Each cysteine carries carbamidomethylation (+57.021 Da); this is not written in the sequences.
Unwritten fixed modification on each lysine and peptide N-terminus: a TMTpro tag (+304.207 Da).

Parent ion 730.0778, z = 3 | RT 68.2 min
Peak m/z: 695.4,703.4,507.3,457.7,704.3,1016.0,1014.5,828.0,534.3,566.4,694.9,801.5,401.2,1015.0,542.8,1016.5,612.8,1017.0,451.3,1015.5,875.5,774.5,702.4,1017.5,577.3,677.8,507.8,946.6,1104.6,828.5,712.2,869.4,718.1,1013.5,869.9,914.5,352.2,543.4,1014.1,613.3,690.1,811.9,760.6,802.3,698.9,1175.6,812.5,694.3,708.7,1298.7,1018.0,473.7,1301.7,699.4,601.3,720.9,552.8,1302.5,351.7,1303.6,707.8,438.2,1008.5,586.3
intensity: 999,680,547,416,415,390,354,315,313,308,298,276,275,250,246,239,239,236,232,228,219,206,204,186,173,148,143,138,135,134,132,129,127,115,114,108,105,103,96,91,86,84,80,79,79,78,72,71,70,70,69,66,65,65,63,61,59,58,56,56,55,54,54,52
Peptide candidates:
- GGDPAVLVASAATAHDK (0.99)
Matched intensity: 48% | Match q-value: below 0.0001 | Protein match: UDP-glucose 4-epimerase (KY5_3340c, A0A291Q9W8) | Observed mass: 2187.212 Da | Residues the ladder does not order: G1-D3, P4-A5
Fragment ions:
- 352.2: y3²⁺ or b5²⁺
- 401.2: b2-H2O or b6²⁺
- 438.2: y5²⁺
- 451.3: y1
- 473.7: y6²⁺
- 507.3: b8²⁺
- 534.3: b3
- 542.8: b9²⁺
- 552.8: y8²⁺
- 566.4: y2
- 577.3: b10-H2O²⁺
- 586.3: b10²⁺
- 612.8: b11-H2O²⁺
- 694.3: y11²⁺
- 698.9: b13-H2O²⁺
- 702.4: b5
- 703.4: y3
- 774.5: y4
- 801.5: b6
- 802.3: b6 iso1
- 811.9: b15²⁺
- 828.0: y14²⁺
- 869.4: b16²⁺
- 875.5: y5
- 914.5: b7
- 946.6: y6
- 1013.5: b8
- 1104.6: y8
- 1175.6: y9

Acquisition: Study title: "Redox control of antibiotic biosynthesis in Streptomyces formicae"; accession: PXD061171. The sample was taken from Streptomyces formicae. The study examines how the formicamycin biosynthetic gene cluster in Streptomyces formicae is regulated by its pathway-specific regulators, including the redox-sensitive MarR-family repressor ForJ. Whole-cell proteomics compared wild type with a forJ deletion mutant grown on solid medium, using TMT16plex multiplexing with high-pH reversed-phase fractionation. Experimental condition: material: whole-cell biomass; medium: SFM agar; time: 5 days growth. Digestion: trypsin. The spectra come from Orbitrap Eclipse, and fragmentation was by CID. Low-resolution MS/MS; allow 0.5 m/z on fragment masses.